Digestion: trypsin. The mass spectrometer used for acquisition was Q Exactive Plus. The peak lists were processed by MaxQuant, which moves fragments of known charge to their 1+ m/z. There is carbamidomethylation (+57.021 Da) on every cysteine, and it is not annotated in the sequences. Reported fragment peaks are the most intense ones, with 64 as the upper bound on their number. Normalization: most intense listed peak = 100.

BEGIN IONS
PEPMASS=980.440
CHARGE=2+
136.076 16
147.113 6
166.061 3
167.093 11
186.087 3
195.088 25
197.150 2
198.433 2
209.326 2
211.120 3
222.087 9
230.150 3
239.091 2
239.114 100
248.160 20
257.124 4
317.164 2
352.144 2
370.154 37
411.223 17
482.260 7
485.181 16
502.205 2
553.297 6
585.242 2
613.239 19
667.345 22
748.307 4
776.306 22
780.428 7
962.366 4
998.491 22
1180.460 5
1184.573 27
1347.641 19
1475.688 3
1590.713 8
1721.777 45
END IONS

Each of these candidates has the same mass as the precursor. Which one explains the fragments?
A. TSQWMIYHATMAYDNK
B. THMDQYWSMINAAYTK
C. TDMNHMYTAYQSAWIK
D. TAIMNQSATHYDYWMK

Answer: B
How many b and y ions match? 1 for A, 19 for B, 1 for C and 1 for D.

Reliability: firm, 99%
Peaks accounted for: b2+ (239.11); y14+ (1721.78); b3+ (370.15); y10+ (1184.57); y9+ (998.49); y6+ (667.35); b6+ (776.31); y2+ (248.16); y11+ (1347.64); b5+ (613.24); y3+ (411.22); b4+ (485.18); imm(Y) (136.08); y13+ (1590.71); y7+ (780.43); y4+ (482.26); y5+ (553.30); y1+ (147.11); b9+ (1180.46); a6+ (748.31); int. NAA (257.12); int. NA (186.09); y12+ (1475.69); a2+ (211.12); y2-H2O+ (230.15); a5+ (585.24); b3-H2O+ (352.14)